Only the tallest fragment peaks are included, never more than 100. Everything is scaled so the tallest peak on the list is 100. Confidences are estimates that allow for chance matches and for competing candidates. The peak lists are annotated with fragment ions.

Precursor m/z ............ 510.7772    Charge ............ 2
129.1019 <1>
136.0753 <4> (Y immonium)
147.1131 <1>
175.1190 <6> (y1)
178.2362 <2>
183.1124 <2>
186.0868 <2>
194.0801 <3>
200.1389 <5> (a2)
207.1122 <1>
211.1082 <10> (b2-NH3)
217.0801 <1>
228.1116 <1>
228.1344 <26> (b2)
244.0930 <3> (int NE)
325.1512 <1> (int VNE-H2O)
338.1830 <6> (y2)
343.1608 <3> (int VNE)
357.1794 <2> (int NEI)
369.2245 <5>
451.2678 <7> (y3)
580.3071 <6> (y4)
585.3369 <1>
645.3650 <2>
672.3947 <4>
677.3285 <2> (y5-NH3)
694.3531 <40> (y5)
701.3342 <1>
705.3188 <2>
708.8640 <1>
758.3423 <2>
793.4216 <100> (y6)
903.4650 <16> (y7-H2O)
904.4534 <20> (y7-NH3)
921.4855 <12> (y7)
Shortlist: {"VQVNEIYR": "99%"}
PTMs: none
Formula: C45H73N13O14
Calculated monoisotopic mass: 1019.5400 Da
Mass error: -0.1 ppm
Intensity explained: 89%
Bond coverage: 7 of 7
Precursor neutral mass: 1019.540 Da
Order taken from the database: none

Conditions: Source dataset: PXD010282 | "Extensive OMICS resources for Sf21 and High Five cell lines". Species in the dataset: Spodoptera frugiperda and Trichoplusia ni. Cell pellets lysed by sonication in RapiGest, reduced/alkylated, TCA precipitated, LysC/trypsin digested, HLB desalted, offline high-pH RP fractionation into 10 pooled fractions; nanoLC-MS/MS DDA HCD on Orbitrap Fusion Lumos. The sample: strain: High Five; material: cells; extract: tryptic peptides, high pH reversed-phase prefractionated; method: MaxQuant Andromeda peak list, HCD FTMS. For digestion, trypsin was used. Where isotope peaks gave a fragment's charge, it was converted to its singly charged m/z.